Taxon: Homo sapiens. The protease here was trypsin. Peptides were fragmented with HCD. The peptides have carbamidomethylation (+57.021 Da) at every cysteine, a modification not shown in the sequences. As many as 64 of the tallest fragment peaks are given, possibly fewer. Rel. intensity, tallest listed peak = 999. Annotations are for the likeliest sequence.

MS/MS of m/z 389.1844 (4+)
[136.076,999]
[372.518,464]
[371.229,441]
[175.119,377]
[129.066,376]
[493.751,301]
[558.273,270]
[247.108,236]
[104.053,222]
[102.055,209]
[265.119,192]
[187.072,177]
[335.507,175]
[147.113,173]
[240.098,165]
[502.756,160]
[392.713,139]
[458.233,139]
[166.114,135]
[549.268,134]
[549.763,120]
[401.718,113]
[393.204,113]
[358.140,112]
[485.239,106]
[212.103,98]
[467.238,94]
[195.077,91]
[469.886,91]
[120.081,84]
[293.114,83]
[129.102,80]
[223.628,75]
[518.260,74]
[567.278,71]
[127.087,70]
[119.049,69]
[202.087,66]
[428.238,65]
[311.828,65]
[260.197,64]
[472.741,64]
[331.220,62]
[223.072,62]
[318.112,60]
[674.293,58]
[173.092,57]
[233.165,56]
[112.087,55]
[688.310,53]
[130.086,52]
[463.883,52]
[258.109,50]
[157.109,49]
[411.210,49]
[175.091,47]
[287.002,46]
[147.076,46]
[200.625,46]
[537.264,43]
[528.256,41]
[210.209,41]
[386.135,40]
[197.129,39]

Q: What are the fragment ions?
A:
| m/z | ion |
|---|---|
| 102.055 | a1 |
| 104.053 | imm(M) |
| 112.087 | imm(R-NH3) |
| 136.076 | imm(Y) |
| 157.109 | y1-H2O |
| 166.114 | y2^2+ |
| 175.119 | y1 |
| 223.628 | y3^2+ |
| 240.098 | b2-H2O |
| 258.109 | b2 |
| 265.119 | int. YE-CO |
| 293.114 | int. YE |
| 311.828 | y7^3+ |
| 331.220 | y2 |
| 335.507 | y8^3+ |
| 392.713 | y6-H2O^2+ |
| 393.204 | y6-NH3^2+ |
| 401.718 | y6^2+ |
| 428.238 | y3-H2O |
| 458.233 | y7-H2O^2+ |
| 467.238 | y7^2+ |
| 493.751 | y8-H2O^2+ |
| 502.756 | y8^2+ |
| 558.273 | y9-H2O^2+ |
| 567.278 | y9^2+ |

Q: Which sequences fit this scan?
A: EQYEAMAERN(+0.98)RR
Estimated confidence: very high, 99%
Could also be: none

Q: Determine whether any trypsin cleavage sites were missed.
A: Missed after R9 and R11; count 2.

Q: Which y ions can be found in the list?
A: y1, y2, y3, y6, y7, y8 and y9.

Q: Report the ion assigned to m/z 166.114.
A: The peak at m/z 166.114 is assigned to y2^2+, which represents the last 2 residues (RR), charge 2+.

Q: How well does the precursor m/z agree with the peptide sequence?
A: Error +2.1 ppm vs. calculated m/z 389.1836.